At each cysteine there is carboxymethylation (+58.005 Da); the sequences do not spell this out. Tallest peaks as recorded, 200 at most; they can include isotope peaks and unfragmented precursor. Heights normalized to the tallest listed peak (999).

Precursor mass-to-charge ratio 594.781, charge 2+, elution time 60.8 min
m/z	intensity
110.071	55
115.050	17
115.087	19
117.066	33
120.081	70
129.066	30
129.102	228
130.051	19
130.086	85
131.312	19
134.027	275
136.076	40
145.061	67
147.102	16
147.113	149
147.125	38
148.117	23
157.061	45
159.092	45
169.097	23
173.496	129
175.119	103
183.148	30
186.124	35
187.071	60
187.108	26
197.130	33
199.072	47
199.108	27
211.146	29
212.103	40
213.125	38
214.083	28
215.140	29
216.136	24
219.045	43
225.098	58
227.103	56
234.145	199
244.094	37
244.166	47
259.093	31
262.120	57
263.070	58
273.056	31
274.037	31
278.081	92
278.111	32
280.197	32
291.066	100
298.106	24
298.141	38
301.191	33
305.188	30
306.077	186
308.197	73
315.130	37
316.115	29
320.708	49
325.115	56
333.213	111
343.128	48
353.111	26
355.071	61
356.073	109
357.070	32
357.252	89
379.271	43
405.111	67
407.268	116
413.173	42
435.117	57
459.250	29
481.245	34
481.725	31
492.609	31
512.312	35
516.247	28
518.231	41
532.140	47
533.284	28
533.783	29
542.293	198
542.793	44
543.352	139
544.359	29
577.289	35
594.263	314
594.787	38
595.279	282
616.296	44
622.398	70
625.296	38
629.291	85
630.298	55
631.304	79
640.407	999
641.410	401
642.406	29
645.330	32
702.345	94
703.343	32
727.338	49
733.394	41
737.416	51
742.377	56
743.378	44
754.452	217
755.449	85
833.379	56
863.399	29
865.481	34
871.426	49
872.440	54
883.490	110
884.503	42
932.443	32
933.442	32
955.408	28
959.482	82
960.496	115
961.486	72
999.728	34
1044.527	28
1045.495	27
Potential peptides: {"SGCENPPIVSK": 0.99}
Mods: only the fixed ones | Share of listed intensity explained: 42% | Backbone bonds with an ion: 8 of 10 | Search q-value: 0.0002 | From protein: TOX high mobility group box family member 4 (TOX4, O94842) | Organism: Homo sapiens
Peak assignments:
117.066 → a_2
129.102 → y_1-H2O
130.086 → y_1-NH3
145.061 → b_2
147.113 → y_1
148.117 → y_1 isotope
216.136 → y_2-H2O
234.145 → y_2
278.081 → a_3
306.077 → b_3
308.197 → internal PPI
320.708 → y_6^2+
333.213 → y_3
405.111 → internal CEN
407.268 → internal PPIV
435.117 → b_4
532.140 → b_5-NH3
543.352 → y_5
544.359 → y_5 isotope
594.787 → precursor^2+
622.398 → y_6-H2O
640.407 → y_6
641.410 → y_6 isotope
737.416 → y_7-NH3
754.452 → y_7
755.449 → y_7 isotope
865.481 → y_8-H2O
883.490 → y_8
955.408 → b_9

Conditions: Species of origin: Homo sapiens. Sample details: material: immortalized podocytes, streptavidin pulldown; treatment: BioID bait Rac1; genotype: wild type. Digestion: trypsin. Instrument used: Orbitrap Fusion.